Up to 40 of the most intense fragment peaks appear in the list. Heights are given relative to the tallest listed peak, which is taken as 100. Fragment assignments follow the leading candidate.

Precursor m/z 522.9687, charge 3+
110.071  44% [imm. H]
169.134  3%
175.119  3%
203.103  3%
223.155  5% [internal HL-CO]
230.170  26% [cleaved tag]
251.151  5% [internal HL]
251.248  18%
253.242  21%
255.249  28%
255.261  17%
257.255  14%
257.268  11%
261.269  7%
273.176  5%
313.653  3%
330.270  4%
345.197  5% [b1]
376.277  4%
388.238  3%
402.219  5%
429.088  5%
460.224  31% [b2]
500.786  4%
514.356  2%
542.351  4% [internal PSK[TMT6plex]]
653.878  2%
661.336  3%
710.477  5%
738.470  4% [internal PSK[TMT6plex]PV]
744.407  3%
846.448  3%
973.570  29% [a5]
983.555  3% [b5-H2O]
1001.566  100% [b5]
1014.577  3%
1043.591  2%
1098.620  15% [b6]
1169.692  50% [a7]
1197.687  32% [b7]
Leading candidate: [TMT6plex]-DDPSK[TMT6plex]PVHLT
Probability correct: 90%
Modified residues: a TMT 6/10/11-plex tag on the N-terminus and a TMT 6/10/11-plex tag on K5 | Formula: C64[13C]8H117N15[15N]2O21 | Theoretical neutral mass: 1565.8819 Da | Explained intensity: 66% | Observed mass: 1565.884 Da

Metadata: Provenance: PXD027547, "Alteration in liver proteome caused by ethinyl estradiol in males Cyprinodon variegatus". In terms of species, the sample is from Cyprinodon variegatus. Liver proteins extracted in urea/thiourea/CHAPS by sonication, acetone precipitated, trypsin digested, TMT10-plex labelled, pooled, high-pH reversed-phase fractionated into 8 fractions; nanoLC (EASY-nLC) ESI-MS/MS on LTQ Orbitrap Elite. The sample: run type: fraction series; material: liver; sex: male; TMT mix: 5 ethinyl estradiol 100 ng/L pools and 5 solvent control (DMSO) pools; time: 7 days exposure. Protein digestion was performed with trypsin. Instrument | LTQ Orbitrap Elite.